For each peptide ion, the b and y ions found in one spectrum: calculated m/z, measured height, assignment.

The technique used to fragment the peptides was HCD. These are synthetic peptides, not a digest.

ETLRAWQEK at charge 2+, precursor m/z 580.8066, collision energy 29
1014.500 [1.000] = b8
885.458 [0.830] = b7
757.399 [0.600] = b6
516.285 [0.330] = y8++
443.233 [0.060] = b7++
404.214 [0.050] = y3
276.155 [0.320] = y2
147.113 [0.490] = y1

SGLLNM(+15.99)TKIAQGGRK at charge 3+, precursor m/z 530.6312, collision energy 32
861.450 [0.150] = b8
729.437 [0.380] = y7
723.417 [0.150] = y13++
666.874 [0.890] = y12++
616.353 [0.890] = y6
610.332 [1.000] = y11++
545.315 [0.650] = y5
431.229 [0.110] = b8++
417.257 [0.550] = y4
371.229 [0.080] = b4
308.680 [0.100] = y6++
258.145 [0.620] = b3
147.113 [0.210] = y1
145.061 [0.110] = b2

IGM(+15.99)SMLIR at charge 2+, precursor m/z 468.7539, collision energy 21
823.416 [1.000] = y7
766.395 [0.300] = y6
762.389 [0.050] = b7
649.305 [0.060] = b6
619.360 [0.670] = y5
536.221 [0.060] = b5
532.328 [0.190] = y4
412.212 [0.200] = y7++
405.180 [0.060] = b4
401.287 [0.230] = y3
383.701 [0.710] = y6++
318.148 [0.210] = b3
288.203 [0.130] = y2
175.119 [0.200] = y1
171.113 [0.240] = b2

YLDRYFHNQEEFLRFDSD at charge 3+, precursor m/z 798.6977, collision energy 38
1399.612 [0.180] = y11
1285.570 [0.130] = y10
1157.511 [0.340] = y9
1116.011 [0.050] = y17++
1109.516 [0.110] = b8
1059.469 [0.060] = y16++
1028.468 [0.450] = y8
1001.956 [0.040] = y15++
995.473 [0.380] = b7
899.426 [0.490] = y7
858.414 [1.000] = b6
768.839 [0.030] = y12++
752.357 [0.240] = y6
748.334 [0.130] = b11++
711.346 [0.300] = b5
683.812 [0.150] = b10++
639.273 [0.240] = y5
619.291 [0.210] = b9++
555.262 [0.610] = b8++
548.283 [0.480] = b4
498.240 [0.490] = b7++
483.172 [0.050] = y4
392.182 [0.050] = b3
336.104 [0.030] = y3
277.155 [0.130] = b2
221.077 [0.190] = y2
134.045 [0.140] = y1

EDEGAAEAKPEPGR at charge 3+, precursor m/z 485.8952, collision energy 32
954.500 [0.020] = y9
883.463 [0.030] = y8
754.421 [0.140] = y7
683.383 [0.110] = y6
663.818 [0.070] = y13++
606.304 [0.120] = y12++
555.289 [1.000] = y5
541.783 [0.420] = y11++
513.272 [0.130] = y10++
477.754 [0.400] = y9++
458.236 [0.020] = y4
442.235 [0.110] = y8++
377.714 [0.130] = y7++
342.195 [0.080] = y6++
329.193 [0.390] = y3
278.148 [0.100] = y5++
245.077 [0.080] = b2
175.119 [0.060] = y1

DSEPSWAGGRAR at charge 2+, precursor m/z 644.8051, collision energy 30
1114.491 [0.020] = b11
1043.454 [0.020] = b10
957.501 [0.060] = y9
860.449 [0.020] = y8
773.417 [0.010] = y7
587.292 [1.000] = y11++
543.776 [0.050] = y10++
516.300 [0.030] = y5
479.254 [0.700] = y9++
387.212 [0.020] = y7++
332.109 [0.020] = b3
246.156 [0.020] = y2
203.066 [0.020] = b2
175.119 [0.050] = y1

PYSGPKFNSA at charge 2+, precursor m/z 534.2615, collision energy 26
970.463 [0.393] = y9
891.436 [0.571] = b8
807.400 [1.000] = y8
777.393 [0.179] = b7
720.367 [0.786] = y7
663.346 [0.393] = y6
630.325 [0.107] = b6
489.738 [0.393] = b9++
446.222 [0.107] = b8++
405.177 [0.286] = b4
348.155 [0.286] = b3
261.123 [0.500] = b2
177.087 [0.428] = y2